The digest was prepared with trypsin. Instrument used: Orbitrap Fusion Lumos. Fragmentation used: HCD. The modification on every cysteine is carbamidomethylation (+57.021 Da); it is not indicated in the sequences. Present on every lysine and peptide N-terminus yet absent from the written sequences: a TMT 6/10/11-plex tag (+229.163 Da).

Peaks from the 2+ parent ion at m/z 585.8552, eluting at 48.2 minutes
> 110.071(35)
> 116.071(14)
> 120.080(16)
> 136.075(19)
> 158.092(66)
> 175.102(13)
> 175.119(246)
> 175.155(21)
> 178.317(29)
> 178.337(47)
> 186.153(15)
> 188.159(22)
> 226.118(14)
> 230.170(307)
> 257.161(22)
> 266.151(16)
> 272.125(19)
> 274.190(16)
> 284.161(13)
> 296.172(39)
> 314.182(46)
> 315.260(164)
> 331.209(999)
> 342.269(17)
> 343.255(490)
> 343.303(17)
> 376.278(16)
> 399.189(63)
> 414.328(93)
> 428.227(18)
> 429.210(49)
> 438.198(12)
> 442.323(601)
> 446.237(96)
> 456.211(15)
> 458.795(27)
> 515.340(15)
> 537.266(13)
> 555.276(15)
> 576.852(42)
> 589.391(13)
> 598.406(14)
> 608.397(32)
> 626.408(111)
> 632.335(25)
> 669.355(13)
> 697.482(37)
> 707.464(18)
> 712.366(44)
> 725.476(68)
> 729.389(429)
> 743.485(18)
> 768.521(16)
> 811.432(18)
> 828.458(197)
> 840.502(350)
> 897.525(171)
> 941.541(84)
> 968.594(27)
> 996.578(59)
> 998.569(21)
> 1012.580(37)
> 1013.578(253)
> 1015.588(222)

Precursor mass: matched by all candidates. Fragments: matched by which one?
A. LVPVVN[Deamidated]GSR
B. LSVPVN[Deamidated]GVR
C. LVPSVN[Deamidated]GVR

C (LVPSVN[Deamidated]GVR). A count of matched b and y ions gives 7 for A, 11 for B and 13 for C.

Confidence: confident, 99%
Assignments: 331.209 = y3, 442.323 = b2, 343.255 = b1, 729.389 = y7, 840.502 = b6, 230.170 = cleaved tag, 175.119 = y1, 828.458 = y8, 897.525 = b7, 315.260 = a1, 626.408 = b4, 446.237 = y4, 414.328 = a2, 725.476 = b5, 158.092 = y1-NH3, 399.189 = PSVN[Deamidated] internal, 429.210 = y4-NH3, 314.182 = y3-NH3, 712.366 = y7-NH3, 576.852 = p-H2O++, 697.482 = a5, 608.397 = b4-H2O, 632.335 = y6, 257.161 = y2-NH3, 272.125 = VN[Deamidated]G internal, 811.432 = y8-NH3, 707.464 = b5-H2O, 428.227 = y4-H2O, 274.190 = y2, 266.151 = VPS-H2O internal, 456.211 = PSVN[Deamidated]G internal, 555.276 = PSVN[Deamidated]GV internal, 284.161 = VPS internal